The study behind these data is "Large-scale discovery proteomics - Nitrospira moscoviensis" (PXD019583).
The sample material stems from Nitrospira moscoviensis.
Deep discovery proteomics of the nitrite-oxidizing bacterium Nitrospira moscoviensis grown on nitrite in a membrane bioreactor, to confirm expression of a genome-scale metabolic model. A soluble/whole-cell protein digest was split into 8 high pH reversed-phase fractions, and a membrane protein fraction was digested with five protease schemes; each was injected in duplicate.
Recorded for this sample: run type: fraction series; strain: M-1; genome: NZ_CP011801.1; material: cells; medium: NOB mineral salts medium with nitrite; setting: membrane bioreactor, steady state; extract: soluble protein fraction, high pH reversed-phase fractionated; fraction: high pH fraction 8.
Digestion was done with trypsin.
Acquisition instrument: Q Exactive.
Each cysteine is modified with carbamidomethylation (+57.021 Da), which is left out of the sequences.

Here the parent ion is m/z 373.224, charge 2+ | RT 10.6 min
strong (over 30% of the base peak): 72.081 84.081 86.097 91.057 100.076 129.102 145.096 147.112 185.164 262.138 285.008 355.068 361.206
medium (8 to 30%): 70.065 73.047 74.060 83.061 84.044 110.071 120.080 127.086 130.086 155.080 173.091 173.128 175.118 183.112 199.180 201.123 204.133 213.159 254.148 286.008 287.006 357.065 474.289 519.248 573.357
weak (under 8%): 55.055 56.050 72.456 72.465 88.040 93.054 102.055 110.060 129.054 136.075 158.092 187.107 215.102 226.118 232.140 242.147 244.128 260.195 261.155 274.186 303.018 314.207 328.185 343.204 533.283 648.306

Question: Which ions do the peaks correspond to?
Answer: y1 +K at 147.112; y2 +D at 262.138; y3 +V at 361.206; y4 +I at 474.289; y5 +V at 573.357; b2 +AT at 173.091; y1-18 at 129.102; y1-17 at 130.086; y2-18 at 244.128; b2-18 at 155.080; b3-18 at 254.148; a2 at 145.096; internal TVI at 314.207; internal IVD at 328.185; immonium V at 72.081; immonium T at 74.060; immonium K-17 at 84.081; immonium L/I at 86.097; immonium D at 88.040

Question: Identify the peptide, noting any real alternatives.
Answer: ATVIVDK
ID confidence: 99%

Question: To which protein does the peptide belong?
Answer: Peroxiredoxin (bcp2, A0A0K2GIB3), residues 121 to 127.

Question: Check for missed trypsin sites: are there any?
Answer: It has none.

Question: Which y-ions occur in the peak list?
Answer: y1, y2, y3, y4 and y5.